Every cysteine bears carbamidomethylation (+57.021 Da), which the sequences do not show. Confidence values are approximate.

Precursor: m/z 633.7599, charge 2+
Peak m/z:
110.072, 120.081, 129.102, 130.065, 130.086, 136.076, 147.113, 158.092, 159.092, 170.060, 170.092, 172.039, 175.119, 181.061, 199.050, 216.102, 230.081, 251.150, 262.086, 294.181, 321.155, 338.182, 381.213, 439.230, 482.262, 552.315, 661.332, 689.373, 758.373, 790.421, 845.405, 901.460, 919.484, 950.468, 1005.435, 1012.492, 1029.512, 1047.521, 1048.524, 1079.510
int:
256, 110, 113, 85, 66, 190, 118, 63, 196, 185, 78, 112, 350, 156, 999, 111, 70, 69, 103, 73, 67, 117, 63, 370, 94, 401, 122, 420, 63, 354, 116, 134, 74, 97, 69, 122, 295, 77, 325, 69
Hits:
#1 NM(+15.99)CSFETSFK (highly likely)
Modified residues: oxidation on M2
Precursor mass error: -0.3 ppm
Explained intensity: 14%
Assigned peaks: immonium F (120.08), y1-H2O (129.10), y1-NH3 (130.09), y1 (147.11), b2 (262.09), y2 (294.18), y3 (381.21), y4 (482.26), y6 (758.37), y7 (845.41), y8 (1005.44)

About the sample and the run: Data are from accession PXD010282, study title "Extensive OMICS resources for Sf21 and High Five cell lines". Species in the dataset: Spodoptera frugiperda and Trichoplusia ni. Sample conditions: strain: Sf21; material: cells; extract: tryptic peptides, high pH reversed-phase prefractionated; method: MaxQuant Andromeda peak list, HCD FTMS. Digestion enzyme: trypsin. Multiply charged fragments may be listed at their singly charged m/z, since the data were charge-deconvoluted.